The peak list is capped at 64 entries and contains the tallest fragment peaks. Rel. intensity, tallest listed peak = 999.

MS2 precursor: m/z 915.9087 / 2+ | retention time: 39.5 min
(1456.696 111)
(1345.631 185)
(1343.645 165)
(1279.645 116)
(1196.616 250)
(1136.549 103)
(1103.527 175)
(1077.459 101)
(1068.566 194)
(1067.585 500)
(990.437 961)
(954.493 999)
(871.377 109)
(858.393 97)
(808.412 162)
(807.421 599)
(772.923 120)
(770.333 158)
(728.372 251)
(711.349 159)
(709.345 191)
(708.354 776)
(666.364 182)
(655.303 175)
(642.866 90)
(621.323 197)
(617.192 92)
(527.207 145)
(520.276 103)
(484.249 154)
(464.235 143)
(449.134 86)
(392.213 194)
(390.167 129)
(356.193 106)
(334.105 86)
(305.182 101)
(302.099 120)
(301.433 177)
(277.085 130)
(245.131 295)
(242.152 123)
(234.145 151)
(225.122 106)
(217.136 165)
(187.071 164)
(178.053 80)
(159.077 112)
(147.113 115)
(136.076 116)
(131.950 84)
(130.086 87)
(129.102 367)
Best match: GEDGEM[+15.9949]ELFVSTQSASK
Conf.: 0.99
Could also be: none in contention
Modifications: oxidation on M6 | Error: +2.1 ppm | From protein: Xanthine dehydrogenase/oxidase (xdh, E7F022) | Protein positions: 777-793 | Precursor neutral mass: 1829.803 Da
Annotation:
| m/z | ion |
|---|---|
| 147.113 | y1 |
| 234.145 | y2 |
| 305.182 | y3 |
| 392.213 | y4 |
| 520.276 | y5 |
| 621.323 | y6 |
| 708.354 | y7 |
| 807.421 | y8 |
| 954.493 | y9 |
| 1067.585 | y10 |
| 1196.616 | y11 |
| 1343.645 | y12 |
| 187.071 | b2 |
| 302.099 | b3 |
| 129.102 | y1-H2O |
| 130.086 | y1-NH3 |
| 617.192 | b6-H2O |
| 159.077 | a2 |
| 277.085 | int EM[+15.9949] |
| 334.105 | int GEM[+15.9949] |
| 390.167 | int M[+15.9949]EL |
| 449.134 | int DGEM[+15.9949] |

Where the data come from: Source species: Danio rerio. GI tract homogenized in 1% SDS with sonication; proteins run ~2 cm into 12% SDS-PAGE, in-gel reduction, alkylation and trypsin digestion; peptides extracted with formic acid/acetonitrile; label-free LC-MS/MS on Q Exactive HF. Recorded for this sample: material: gastrointestinal tract. The enzyme used for digestion was trypsin. The peptide ions were fragmented by HCD; the mass spectrometer was Q Exactive HF.